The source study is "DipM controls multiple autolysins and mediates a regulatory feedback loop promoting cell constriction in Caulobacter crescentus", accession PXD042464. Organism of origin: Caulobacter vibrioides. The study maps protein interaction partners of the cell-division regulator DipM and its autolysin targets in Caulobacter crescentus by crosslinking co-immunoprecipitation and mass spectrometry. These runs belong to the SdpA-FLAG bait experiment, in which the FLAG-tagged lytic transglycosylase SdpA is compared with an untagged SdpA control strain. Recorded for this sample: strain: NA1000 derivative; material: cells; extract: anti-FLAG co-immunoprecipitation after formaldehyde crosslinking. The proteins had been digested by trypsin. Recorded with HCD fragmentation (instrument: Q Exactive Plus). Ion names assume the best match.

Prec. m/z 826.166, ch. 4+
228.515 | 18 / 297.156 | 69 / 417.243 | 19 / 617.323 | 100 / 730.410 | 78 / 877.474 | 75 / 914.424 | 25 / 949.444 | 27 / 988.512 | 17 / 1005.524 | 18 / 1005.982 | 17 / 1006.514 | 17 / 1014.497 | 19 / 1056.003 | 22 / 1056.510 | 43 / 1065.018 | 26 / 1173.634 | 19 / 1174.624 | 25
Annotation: y3 +IER at 417.243, y5 +AE at 617.323, y6 +I at 730.410, y7 +F at 877.474, y8 +Q at 1005.524, y10 +PA at 1173.634, b17^2 at 914.424, b19^2 +SL at 1014.497, b20^2 +T at 1065.018, y8-17 at 988.512, b18-17^2 at 949.444, b19-17^2 at 1005.982, b20-18^2 at 1056.003, b20-17^2 at 1056.510, internal PAQ at 297.156
First choice: DAGQPLGNHTWSHQNLASLTPAQFIAEIER
Est. probability: 90%
Modified residues: none
Calculated mass: 3300.6276 Da
Matched intensity: 91%
Bonds covered: 8 of 29
Source protein: Chitooligosaccharide deacetylase (CCNA_02236, A0A0H3CA64)
Protein positions: 86-115
Taxon: Caulobacter vibrioides
Order not fixed by the main ion series: D1-A17, S18-L19, P21-A22, A26-E27, I28-R30